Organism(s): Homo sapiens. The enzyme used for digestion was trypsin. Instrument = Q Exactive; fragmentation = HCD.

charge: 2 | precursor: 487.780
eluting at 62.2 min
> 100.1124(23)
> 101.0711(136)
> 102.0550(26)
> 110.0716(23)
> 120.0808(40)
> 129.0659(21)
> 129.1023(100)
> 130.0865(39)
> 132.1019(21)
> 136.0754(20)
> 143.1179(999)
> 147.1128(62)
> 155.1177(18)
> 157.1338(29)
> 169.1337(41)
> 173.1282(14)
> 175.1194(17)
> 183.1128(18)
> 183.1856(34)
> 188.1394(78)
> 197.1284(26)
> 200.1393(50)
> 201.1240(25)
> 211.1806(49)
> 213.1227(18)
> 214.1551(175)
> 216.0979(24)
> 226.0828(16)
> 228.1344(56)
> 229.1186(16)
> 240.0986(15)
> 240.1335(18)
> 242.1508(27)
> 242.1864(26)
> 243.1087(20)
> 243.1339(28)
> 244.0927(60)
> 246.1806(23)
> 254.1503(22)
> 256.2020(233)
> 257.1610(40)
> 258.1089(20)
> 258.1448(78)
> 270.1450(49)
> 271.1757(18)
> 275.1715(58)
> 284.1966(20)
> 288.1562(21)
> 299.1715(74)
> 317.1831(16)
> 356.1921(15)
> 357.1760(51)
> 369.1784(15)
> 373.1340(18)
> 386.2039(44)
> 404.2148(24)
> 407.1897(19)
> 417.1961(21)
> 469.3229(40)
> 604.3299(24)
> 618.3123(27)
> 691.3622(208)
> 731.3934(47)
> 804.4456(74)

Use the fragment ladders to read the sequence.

The precursor, m/z 487.780 with charge state 2+, has neutral mass 973.545 Da.

y-ion series, C-terminus onward, starting at 19.018 (water plus a proton):
y1 147.1128: +128.0950 = K
y2 275.1715: +128.0587 = Q
y3 404.2148: +129.0433 = E
y5 604.3299: +200.1151 = a gap that could be L/I + S, or T + V
y6 691.3622: +87.0323 = S
y7 804.4456: +113.0834 = L/I
Last y -> MH+ (whole peptide): 170.11 = L/I with the terminal +57.02

So far the sequence reads (+57.02)-LLS{200.1151}EQK, with masses in place of the unread parts. L is written for L/I.

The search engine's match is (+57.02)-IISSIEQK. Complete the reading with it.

200.1151: SI, 200.116 by calculation
Calculated mass 973.544 Da; observed 973.545 Da.

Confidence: 90%
Annotation: Imm-Q 101.0711, Imm-E 102.0550, y1-H2O 129.1023, y1-NH3 130.0865, a1 143.1179, y1 147.1128, IS-CO internal 173.1282, IS-H2O internal 183.1128, IS internal 201.1240, EQ-H2O internal 240.0986, IE internal 243.1339, a2 256.2020, y2-H2O 257.1610, EQ internal 258.1089, y2-NH3 258.1448, ISS-H2O internal 270.1450, y2 275.1715, b2 284.1966, ISS internal 288.1562, y3-H2O 386.2039, y3 404.2148, SSIE internal 417.1961, y5 604.3299, y6 691.3622, y7 804.4456